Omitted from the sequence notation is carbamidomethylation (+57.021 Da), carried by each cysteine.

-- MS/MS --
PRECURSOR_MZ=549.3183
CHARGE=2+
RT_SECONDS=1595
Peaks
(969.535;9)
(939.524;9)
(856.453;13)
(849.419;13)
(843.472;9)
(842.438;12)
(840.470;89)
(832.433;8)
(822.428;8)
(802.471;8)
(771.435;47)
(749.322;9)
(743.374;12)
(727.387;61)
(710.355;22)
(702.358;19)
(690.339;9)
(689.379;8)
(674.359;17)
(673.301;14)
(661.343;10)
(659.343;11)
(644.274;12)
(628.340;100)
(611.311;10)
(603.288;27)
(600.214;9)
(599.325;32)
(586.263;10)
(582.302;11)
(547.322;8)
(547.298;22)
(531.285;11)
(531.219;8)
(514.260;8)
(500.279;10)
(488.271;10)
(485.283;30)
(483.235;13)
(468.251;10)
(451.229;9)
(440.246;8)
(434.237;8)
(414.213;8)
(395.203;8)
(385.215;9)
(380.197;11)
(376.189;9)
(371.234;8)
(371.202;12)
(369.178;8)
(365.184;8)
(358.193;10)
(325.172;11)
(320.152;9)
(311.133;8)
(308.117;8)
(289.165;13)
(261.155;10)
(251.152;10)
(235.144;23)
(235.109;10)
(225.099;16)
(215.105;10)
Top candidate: KLIDPIENR - 0.99
Chemical formula: C48H84N14O15 | Calculated monoisotopic mass: 1096.6241 Da | Matched intensity: 18% | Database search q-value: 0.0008 | Organism: Arabidopsis thaliana | Measured neutral mass: 1096.622 Da
Annotated peaks: 289.165 [y2]; 531.285 [y4]; 628.340 [y5]; 743.374 [y6]; 856.453 [y7]; 969.535 [y8]; 514.260 [y4-NH3]; 611.311 [y5-NH3]

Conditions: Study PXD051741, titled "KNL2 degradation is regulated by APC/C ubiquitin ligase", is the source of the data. The sample was obtained from Arabidopsis thaliana. Experimental condition: extract: IgG bead affinity purification, in-gel tryptic digest. Peptides were generated by digestion with trypsin. Mass spectrometer: maXis.